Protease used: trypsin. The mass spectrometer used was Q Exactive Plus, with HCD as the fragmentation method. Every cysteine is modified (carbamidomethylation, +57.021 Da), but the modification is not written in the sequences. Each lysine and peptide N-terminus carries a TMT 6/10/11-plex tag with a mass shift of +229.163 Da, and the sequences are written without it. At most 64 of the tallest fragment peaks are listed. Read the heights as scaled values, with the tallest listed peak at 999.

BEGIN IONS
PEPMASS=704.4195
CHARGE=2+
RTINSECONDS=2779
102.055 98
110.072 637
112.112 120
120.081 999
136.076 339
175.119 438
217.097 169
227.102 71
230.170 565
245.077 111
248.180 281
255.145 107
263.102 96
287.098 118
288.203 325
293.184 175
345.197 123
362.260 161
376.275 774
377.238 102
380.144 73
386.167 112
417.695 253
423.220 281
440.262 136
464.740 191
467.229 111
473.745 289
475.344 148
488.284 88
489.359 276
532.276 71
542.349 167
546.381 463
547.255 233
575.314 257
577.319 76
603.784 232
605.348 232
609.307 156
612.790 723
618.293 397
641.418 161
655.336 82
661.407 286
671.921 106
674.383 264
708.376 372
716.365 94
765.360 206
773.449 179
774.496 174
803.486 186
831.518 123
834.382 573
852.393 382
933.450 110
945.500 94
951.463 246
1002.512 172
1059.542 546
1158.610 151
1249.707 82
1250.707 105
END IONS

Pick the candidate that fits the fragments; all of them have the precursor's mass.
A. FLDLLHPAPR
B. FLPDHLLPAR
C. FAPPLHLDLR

Option: A; peptide: FLDLLHPAPR. The b and y ion matches total 7 for A, 2 for B and 3 for C.

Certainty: almost certain
Ion assignments: F immonium (120.081) | H immonium (110.072) | tag ion (230.170) | y1 (175.119) | b3 (605.348) | y7 (803.486) | y4 (440.262) | b5 (831.518) | y2-17 (255.145) | b1 (377.238) | y5 (577.319)